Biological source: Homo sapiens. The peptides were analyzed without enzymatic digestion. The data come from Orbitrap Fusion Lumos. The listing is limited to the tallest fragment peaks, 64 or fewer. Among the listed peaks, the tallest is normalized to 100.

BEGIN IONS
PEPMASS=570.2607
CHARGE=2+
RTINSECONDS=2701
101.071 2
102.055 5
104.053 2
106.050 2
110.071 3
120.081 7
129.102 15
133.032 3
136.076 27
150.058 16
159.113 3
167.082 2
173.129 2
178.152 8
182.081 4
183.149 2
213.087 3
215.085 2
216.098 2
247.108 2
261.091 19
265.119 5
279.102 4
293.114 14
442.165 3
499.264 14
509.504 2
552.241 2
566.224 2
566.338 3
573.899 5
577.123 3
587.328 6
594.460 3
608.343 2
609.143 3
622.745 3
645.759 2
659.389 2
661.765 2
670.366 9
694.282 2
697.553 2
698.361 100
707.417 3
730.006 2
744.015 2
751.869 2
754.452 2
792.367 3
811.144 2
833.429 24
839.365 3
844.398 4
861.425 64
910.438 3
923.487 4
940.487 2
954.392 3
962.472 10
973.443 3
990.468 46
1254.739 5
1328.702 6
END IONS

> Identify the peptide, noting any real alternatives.
RNLDAQYEM (very likely)

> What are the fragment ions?
Imm-Q	101.071
Imm-E	102.055
Imm-M	104.053
Imm-Y	136.076
y1	150.058
y2-H2O	261.091
internal YE-CO	265.119
y2	279.102
internal YE	293.114
y3	442.165
b4	499.264
a6	670.366
b6	698.361
a7	833.429
b7-NH3	844.398
b7	861.425
a8	962.472
b8-NH3	973.443
b8	990.468

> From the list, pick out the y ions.
y1, y2 and y3.

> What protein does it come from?
Arginine/serine-rich coiled-coil protein 2 (RSRC2, Q7L4I2), residues 401 to 409.

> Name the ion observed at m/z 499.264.
The peak at m/z 499.264 belongs to b4, i.e. the first 4 residues (RNLD), charge 1+.